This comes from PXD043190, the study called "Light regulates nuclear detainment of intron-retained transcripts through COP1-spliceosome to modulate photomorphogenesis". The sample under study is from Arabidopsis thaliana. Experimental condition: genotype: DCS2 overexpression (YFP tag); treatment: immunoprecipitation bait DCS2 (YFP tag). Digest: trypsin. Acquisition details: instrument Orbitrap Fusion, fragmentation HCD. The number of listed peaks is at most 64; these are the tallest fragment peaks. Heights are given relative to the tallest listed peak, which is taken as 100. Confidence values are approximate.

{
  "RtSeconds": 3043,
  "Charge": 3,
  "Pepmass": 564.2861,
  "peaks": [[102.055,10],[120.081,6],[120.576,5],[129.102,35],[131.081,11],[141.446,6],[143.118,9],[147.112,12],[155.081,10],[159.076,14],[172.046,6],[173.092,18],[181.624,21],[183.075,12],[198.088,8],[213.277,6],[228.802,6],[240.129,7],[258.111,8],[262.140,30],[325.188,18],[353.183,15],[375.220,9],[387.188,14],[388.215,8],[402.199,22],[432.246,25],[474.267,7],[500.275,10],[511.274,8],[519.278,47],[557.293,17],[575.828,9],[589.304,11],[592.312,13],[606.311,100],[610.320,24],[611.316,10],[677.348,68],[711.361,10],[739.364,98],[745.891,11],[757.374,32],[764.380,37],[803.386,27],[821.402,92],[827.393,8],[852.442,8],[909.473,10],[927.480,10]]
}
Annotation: a1 (102.06), y1-H2O (129.10), SA-CO internal (131.08), y1 (147.11), SA internal (159.08), a2 (173.09), b2-H2O (183.08), b3 (258.11), y2 (262.14), b4-H2O (353.18), y3 (375.22), KEE internal (387.19), y9-H2O++ (402.20), y4 (432.25), LKEE internal (500.28), y5 (519.28), y6 (606.31), b6-H2O (610.32), y7 (677.35), b7-H2O (739.36), y15++ (745.89), b7 (757.37), y8 (764.38), y9-H2O (803.39), y9 (821.40), b8-H2O (852.44), b9-H2O (909.47), b9 (927.48)
Assignment: EAGLKEEIGSASSGIDK, 99%
Modified residues: none
Molecular formula: C70H119N19O29
Calculated monoisotopic mass: 1689.8421 Da
Error: -3.3 ppm
Bonds covered: 12 of 16
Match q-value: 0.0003
Residues the ladder does not order: E1-A2, L4-E7